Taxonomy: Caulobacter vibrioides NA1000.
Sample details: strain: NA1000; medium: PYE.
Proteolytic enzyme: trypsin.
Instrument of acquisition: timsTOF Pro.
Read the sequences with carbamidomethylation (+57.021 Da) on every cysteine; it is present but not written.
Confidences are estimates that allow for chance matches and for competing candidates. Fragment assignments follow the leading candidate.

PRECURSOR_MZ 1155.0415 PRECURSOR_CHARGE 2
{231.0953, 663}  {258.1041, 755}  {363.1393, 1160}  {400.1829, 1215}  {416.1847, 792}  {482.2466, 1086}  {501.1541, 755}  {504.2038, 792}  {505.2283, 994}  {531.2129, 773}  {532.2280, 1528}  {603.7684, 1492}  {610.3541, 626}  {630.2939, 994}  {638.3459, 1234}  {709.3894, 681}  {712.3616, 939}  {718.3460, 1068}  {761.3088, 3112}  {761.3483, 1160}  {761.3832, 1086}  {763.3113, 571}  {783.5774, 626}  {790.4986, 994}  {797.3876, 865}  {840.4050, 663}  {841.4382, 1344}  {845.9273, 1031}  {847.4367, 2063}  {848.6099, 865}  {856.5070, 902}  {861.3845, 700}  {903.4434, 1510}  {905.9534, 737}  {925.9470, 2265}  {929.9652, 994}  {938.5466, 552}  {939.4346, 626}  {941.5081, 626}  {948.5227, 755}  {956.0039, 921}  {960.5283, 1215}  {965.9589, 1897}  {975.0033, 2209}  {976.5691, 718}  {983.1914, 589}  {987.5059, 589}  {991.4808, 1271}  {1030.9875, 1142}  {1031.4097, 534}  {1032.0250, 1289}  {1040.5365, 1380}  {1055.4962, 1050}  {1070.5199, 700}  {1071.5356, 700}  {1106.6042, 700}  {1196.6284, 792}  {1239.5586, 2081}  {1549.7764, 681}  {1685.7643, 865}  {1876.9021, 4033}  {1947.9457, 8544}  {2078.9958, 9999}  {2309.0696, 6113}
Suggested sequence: no reliable match
Precursor neutral mass: 2308.068 Da